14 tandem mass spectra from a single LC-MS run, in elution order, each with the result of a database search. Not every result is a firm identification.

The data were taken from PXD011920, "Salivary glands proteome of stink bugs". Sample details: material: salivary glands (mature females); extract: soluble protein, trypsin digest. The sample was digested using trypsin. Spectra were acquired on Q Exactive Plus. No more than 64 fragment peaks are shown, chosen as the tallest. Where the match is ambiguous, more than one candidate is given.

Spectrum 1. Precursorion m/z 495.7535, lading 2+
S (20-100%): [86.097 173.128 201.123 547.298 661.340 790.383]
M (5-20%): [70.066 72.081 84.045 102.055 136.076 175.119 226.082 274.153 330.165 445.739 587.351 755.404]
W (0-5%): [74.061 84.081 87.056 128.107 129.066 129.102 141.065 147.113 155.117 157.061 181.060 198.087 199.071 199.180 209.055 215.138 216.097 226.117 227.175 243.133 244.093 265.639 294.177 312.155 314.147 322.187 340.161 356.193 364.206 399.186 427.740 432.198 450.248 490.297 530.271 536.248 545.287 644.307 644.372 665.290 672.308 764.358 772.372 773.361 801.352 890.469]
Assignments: 175.119 (y1+), 322.187 (y2+), 450.248 (y3+), 547.298 (y4+), 274.153 (y4++), 661.340 (y5+), 790.383 (y6+), 201.123 (b2+), 330.165 (b3+), 530.271 (y4-NH3+), 265.639 (y4-NH3++), 772.372 (y6-H2O+), 773.361 (y6-NH3+), 312.155 (b3-H2O+), 173.128 (a2+), 215.138 (internal LE-CO), 216.097 (internal EN-CO), 226.082 (internal EN-H2O), 226.117 (internal PQ), 243.133 (internal LE), 244.093 (internal EN), 340.161 (internal NPQ), 70.066 (Imm-P), 84.045 (Imm-E-H2O), 86.097 (Imm-L/I), 87.056 (Imm-N), 102.055 (Imm-E)
Leading candidate: SLENPQFR (highly likely)
Precursor mass error: -0.6 ppm | Bond coverage: 6 of 7

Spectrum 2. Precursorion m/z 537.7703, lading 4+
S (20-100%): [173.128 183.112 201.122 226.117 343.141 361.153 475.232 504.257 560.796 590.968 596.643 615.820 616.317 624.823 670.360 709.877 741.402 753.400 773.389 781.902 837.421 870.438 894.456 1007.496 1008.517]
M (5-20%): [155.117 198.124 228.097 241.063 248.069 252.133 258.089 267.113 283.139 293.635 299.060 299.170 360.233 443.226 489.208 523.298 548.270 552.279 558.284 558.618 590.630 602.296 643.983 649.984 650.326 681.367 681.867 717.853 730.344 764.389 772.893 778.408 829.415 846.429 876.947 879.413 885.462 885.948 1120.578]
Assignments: -
Leading candidate: not identified

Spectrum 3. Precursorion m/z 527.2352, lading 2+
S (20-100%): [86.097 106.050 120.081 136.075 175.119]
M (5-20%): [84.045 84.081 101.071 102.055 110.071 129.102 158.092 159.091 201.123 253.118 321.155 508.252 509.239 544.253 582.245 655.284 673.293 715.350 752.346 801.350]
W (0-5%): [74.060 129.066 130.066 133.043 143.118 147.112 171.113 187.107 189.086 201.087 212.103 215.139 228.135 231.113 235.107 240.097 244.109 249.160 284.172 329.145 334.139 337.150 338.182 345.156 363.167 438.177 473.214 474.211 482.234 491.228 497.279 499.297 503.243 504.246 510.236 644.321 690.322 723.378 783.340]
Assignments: 106.050 (y1+), 253.118 (y2+), 244.109 (b2+), 345.156 (b3+), 473.214 (b4+), 544.253 (b5+), 673.293 (b6+), 801.350 (b7+), 235.107 (y2-H2O+), 363.167 (y3-H2O+), 655.284 (b6-H2O+), 783.340 (b7-H2O+), 329.145 (internal QAE), 74.060 (Imm-T), 84.045 (Imm-E-H2O), 101.071 (Imm-Q), 102.055 (Imm-E), 120.081 (Imm-F), 159.091 (Imm-W)
Leading candidate: WGTQAEQFS (highly likely)
Precursor mass error: -0.5 ppm | Bond coverage: 7 of 8

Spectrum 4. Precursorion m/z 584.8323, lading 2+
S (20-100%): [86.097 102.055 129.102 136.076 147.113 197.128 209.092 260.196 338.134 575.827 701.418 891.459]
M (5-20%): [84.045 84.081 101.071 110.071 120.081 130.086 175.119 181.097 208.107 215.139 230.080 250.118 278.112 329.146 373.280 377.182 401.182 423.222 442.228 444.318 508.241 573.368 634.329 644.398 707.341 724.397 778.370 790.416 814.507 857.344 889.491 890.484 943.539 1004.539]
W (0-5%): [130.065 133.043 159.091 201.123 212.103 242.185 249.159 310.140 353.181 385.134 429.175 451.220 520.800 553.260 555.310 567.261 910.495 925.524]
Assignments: 147.113 (y1+), 260.196 (y2+), 373.280 (y3+), 444.318 (y4+), 644.398 (y6+), 701.418 (y7+), 814.507 (y8+), 943.539 (y9+), 520.800 (y10++), 129.102 (y1-H2O+), 130.086 (y1-NH3+), 242.185 (y2-H2O+), 925.524 (y9-H2O+), 208.107 (b2-H2O+), 209.092 (b2-NH3+), 338.134 (b3-NH3+), 451.220 (b4-NH3+), 508.241 (b5-NH3+), 707.341 (b7-H2O+), 778.370 (b8-H2O+), 891.459 (b9-H2O+), 1004.539 (b10-H2O+), 101.071 (a1+), 575.827 (precursor-H2O++), 329.146 (internal GAEA), 84.045 (Imm-E-H2O), 84.081 (Imm-K-NH3), 86.097 (Imm-L/I), 102.055 (Imm-E)
Leading candidate: QPEIGAEAILK (almost certain)
Precursor mass error: +0.1 ppm | Bond coverage: 9 of 10

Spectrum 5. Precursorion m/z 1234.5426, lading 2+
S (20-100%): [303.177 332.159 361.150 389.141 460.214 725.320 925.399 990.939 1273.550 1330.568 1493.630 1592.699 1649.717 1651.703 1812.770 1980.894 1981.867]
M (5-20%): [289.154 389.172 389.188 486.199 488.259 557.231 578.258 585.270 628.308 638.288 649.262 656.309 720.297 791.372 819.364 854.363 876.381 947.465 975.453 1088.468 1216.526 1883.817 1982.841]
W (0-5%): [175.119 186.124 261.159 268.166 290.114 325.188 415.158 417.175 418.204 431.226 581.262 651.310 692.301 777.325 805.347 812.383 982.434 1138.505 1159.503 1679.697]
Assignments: -
Leading candidate: none found

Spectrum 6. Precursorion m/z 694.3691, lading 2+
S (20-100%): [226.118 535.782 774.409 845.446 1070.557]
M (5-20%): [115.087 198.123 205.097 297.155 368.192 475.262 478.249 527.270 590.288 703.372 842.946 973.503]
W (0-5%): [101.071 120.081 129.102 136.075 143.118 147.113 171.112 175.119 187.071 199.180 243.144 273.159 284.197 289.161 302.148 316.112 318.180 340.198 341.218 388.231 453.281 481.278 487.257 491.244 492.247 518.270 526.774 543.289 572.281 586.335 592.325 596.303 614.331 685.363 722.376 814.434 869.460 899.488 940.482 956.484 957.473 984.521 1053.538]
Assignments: -
Leading candidate: unidentified

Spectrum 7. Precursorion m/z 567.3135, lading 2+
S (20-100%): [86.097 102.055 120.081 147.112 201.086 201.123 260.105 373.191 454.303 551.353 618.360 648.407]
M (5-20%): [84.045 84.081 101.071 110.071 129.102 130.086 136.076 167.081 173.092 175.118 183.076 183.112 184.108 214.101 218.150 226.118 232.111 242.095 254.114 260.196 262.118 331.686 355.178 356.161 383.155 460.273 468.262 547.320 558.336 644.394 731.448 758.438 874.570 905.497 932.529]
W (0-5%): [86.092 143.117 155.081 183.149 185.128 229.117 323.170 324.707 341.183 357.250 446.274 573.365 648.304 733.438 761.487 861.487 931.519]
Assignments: 147.112 (y1+), 218.150 (y2+), 460.273 (y4+), 573.365 (y5+), 644.394 (y6+), 758.438 (y7+), 905.497 (y8+), 229.117 (b2+), 129.102 (y1-H2O+), 130.086 (y1-NH3+), 102.055 (a1+), 201.123 (a2+), 84.045 (Imm-E-H2O), 84.081 (Imm-K-NH3), 86.097 (Imm-L/I), 120.081 (Imm-F)
Leading candidate: EVFNALLEAK (highly likely)
Precursor mass error: -0.3 ppm | Bond coverage: 7 of 9
Looks chimeric with: EAAELATWIK, 2+, precursor 566.31. Ions: 201.086 (b2+), 260.196 (y2+), 446.274 (y3+), 547.320 (y4+), 618.360 (y5+), 931.519 (y8+)

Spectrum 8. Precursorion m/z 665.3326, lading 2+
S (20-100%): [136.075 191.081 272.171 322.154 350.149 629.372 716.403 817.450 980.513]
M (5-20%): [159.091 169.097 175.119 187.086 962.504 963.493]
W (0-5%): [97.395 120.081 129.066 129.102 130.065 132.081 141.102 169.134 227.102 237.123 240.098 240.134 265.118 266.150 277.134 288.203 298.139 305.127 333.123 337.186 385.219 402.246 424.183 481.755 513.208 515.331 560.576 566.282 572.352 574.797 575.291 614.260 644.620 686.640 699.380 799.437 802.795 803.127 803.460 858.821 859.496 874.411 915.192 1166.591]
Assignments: -
Leading candidate: no confident match

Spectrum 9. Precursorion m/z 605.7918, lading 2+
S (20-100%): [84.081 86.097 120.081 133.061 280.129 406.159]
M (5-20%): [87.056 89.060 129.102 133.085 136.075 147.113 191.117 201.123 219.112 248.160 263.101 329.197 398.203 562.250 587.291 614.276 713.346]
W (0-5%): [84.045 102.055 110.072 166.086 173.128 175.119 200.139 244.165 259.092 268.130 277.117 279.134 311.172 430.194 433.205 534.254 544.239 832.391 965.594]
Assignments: -
Leading candidate: no peptide assigned

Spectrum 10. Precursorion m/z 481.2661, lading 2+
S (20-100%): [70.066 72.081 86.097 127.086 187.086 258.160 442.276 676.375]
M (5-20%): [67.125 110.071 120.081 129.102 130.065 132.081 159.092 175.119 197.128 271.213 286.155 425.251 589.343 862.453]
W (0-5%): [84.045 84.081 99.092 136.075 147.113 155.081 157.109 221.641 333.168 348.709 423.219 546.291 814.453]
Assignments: -
Leading candidate: unknown

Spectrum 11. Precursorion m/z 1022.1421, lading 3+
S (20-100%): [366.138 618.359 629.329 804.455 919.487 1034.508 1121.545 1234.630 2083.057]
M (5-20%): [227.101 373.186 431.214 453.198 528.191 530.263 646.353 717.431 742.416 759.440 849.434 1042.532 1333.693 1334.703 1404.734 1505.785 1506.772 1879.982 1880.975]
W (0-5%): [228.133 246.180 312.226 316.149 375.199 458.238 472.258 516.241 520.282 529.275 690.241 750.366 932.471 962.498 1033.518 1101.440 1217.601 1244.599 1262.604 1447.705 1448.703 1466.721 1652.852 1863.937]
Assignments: -
Leading candidate: none found

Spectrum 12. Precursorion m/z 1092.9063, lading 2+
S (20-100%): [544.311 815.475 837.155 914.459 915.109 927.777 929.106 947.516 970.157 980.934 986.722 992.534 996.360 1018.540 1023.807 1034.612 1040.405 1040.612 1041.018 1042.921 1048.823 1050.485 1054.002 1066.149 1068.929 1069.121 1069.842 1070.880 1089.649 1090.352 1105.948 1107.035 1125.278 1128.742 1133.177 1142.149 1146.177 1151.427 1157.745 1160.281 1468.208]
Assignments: -
Leading candidate: unassigned

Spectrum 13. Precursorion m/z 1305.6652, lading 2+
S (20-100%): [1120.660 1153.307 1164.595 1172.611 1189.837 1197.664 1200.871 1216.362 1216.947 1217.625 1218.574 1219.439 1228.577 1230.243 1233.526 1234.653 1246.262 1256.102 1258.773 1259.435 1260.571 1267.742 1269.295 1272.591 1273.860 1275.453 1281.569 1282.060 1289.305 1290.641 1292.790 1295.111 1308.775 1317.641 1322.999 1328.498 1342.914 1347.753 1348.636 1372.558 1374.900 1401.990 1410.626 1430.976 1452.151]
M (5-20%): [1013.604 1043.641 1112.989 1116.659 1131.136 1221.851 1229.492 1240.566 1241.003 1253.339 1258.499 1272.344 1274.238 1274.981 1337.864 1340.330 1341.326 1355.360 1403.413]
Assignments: -
Leading candidate: unknown

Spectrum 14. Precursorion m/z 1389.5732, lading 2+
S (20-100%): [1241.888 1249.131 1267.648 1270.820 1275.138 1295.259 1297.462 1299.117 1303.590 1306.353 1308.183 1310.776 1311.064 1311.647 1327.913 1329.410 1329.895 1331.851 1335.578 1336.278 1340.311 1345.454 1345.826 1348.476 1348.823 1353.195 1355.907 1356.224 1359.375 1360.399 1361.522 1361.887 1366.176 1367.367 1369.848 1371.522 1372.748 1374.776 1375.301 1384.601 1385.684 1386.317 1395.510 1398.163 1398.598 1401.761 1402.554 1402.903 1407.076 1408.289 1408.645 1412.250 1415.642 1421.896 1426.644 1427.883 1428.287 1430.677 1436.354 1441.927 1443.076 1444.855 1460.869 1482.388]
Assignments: -
Leading candidate: no reliable match